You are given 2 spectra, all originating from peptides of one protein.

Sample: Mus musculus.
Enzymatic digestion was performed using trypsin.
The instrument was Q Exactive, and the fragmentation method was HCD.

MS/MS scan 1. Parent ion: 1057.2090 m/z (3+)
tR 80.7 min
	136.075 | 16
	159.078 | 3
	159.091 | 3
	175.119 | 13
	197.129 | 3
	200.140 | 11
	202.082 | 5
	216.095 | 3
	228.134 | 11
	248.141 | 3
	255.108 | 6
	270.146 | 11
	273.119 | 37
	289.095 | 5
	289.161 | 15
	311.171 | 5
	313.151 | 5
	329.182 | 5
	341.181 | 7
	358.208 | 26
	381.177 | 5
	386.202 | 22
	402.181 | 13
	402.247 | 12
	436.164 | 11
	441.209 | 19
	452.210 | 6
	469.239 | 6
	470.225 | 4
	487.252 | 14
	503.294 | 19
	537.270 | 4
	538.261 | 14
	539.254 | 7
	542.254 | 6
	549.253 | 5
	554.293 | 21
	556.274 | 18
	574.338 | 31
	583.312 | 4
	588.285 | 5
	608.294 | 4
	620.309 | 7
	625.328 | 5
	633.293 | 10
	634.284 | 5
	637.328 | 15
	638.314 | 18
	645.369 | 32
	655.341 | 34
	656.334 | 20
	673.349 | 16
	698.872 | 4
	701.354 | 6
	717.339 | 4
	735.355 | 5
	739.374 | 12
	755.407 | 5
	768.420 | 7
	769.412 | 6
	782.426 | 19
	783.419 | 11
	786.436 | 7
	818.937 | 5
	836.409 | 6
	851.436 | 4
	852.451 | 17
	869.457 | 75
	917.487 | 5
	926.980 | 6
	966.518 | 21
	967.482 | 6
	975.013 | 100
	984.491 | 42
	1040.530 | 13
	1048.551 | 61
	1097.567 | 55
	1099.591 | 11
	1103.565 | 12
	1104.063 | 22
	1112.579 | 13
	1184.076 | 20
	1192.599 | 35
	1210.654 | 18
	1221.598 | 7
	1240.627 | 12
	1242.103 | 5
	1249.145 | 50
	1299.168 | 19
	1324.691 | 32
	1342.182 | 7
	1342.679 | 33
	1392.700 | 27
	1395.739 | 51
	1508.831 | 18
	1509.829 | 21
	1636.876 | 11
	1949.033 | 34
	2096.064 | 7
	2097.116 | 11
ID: ASNITSVLC[Carbamidomethyl]QFPSQQIANILDSHAATLNR [high]
What each peak is: b2 159.078; y1 175.119; int. NI-CO 200.140; int. SN 202.082; int. NI 228.134; b3-H2O 255.108; b3 273.119; int. C[Carbamidomethyl]Q 289.095; y2 289.161; int. NIT-H2O 311.171; int. PSQ 313.151; int. NIT 329.182; a4 358.208; b4 386.202; int. LC[Carbamidomethyl]Q 402.181; y3 402.247; int. C[Carbamidomethyl]QF 436.164; int. PSQQ 441.209; b5-H2O 469.239; b5-NH3 470.225; b5 487.252; y4 503.294; int. LC[Carbamidomethyl]QF 549.253; int. PSQQI 554.293; b6-H2O 556.274; y5 574.338; int. PSQQIA 625.328; y6 645.369; b7-H2O 655.341; b7-NH3 656.334; b7 673.349; b8-H2O 768.420; b8-NH3 769.412; y7 782.426; b8 786.436; y15²⁺ 818.937; y8-H2O 851.436; y8 869.457; y17-H2O²⁺ 917.487; y18²⁺ 975.013; y9 984.491; y19²⁺ 1048.551; y10 1097.567; y20-H2O²⁺ 1103.565; y20-NH3²⁺ 1104.063; y20²⁺ 1112.579; y21-NH3²⁺ 1184.076; y21²⁺ 1192.599; y11 1210.654; b11 1221.598; y22-NH3²⁺ 1240.627; y22²⁺ 1249.145; y12 1324.691; y24²⁺ 1342.182; y25²⁺ 1392.700; y13 1395.739; y14 1508.831; y14 isotope 1509.829; y15 1636.876; y18 1949.033; y19 2096.064

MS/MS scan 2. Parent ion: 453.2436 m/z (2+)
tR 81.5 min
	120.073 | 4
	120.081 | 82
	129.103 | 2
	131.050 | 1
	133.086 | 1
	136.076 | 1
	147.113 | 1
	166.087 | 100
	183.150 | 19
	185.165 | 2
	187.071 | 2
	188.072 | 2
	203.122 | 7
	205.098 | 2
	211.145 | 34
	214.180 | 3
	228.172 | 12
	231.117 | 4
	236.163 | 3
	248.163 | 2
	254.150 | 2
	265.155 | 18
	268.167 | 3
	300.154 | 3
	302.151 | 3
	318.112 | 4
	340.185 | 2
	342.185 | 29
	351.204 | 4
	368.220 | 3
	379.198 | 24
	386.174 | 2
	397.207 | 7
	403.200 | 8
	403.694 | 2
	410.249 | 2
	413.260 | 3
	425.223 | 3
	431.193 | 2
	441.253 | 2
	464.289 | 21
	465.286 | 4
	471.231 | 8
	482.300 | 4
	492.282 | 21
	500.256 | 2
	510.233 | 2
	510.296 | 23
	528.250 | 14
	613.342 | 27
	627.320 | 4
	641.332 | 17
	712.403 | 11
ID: EGLPLMVF [high]
What each peak is: imm F 120.081; y1 166.087; int. LP-CO 183.150; b2 187.071; int. MV-CO 203.122; int. LP 211.145; int. MV 231.117; y2 265.155; int. GLP 268.167; b3 300.154; int. PLM 342.185; b4-H2O 379.198; b4 397.207; int. PLMV 441.253; a5 482.300; b5-H2O 492.282; b5 510.296; a6 613.342; b6 641.332

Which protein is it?
Acetyl-CoA carboxylase 1 (Acaca, Q5SWU9).